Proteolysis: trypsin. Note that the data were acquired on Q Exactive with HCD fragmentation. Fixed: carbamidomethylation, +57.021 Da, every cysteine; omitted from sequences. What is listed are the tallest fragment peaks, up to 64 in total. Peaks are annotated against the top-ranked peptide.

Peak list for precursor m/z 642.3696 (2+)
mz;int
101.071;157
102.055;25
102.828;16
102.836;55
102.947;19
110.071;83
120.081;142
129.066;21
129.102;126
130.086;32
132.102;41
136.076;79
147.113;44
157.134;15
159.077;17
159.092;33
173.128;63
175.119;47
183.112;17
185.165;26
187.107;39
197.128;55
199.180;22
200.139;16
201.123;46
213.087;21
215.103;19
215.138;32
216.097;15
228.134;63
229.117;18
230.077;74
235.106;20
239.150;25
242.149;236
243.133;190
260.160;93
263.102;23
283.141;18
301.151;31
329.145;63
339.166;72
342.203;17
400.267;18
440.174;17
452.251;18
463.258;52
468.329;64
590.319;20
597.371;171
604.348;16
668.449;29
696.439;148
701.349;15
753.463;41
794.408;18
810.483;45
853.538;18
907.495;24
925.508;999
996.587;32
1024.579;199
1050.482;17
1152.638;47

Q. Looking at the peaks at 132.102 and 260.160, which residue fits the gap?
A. That is a gap of 128.058, so it matches glutamine (Q) (residue mass 128.059).

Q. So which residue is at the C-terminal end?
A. L/I, that is, leucine or isoleucine.

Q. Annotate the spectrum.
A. {"132.102": "y1", "260.160": "y2", "468.329": "b4", "597.371": "b5", "696.439": "b6", "753.463": "b7", "810.483": "b8", "925.508": "b9", "463.258": "b9^2", "1024.579": "b10", "1152.638": "b11", "242.149": "y2-H2O", "243.133": "y2-NH3", "342.203": "y3-NH3", "239.150": "b2-NH3", "907.495": "b9-H2O", "668.449": "a6", "996.587": "a10", "187.107": "internal DV-CO", "200.139": "internal VQ-CO", "201.123": "internal VE-CO", "215.103": "internal DV", "228.134": "internal VQ", "229.117": "internal VE", "230.077": "internal GGD", "329.145": "internal VGGD", "101.071": "immonium Q", "102.055": "immonium E"}

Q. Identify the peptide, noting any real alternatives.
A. VRLVEVGGDVQL, almost certain, 99%

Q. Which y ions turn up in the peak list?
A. y1 and y2.

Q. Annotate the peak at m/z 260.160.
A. m/z 260.160, ion y2, the last 2 residues (QL), charge 1+.